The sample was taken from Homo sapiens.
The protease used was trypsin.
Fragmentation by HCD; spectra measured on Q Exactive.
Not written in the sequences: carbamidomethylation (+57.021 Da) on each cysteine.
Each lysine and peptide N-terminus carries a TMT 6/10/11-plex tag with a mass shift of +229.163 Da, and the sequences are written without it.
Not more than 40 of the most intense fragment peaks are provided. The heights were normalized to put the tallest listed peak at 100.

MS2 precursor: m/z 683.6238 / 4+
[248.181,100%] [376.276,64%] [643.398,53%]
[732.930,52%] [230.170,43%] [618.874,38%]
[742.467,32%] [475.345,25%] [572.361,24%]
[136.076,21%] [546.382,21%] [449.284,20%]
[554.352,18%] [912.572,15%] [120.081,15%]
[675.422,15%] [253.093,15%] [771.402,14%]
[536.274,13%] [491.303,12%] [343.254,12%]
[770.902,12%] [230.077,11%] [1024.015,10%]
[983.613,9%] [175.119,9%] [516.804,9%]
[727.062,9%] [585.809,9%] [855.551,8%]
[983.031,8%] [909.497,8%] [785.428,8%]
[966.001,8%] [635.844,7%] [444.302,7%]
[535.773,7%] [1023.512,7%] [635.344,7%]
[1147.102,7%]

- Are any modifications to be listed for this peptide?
  Modifications to report: none.

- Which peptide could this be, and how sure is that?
  1) KFYPLEIDYGQDEEAVK 99%

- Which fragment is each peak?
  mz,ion
120.081,F immonium
136.076,Y immonium
230.170,intact tag
376.276,y1
449.284,b3++
475.345,y2
546.382,y3
554.352,b5++
618.874,b6++
675.422,y4
732.930,b8++

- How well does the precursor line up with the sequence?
  Theoretical m/z 683.6254; mass error -2.3 ppm.

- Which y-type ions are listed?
  y1, y2, y3 and y4.

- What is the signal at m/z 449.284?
  m/z 449.284 represents b3++, namely the first 3 residues (KFY), charge 2+.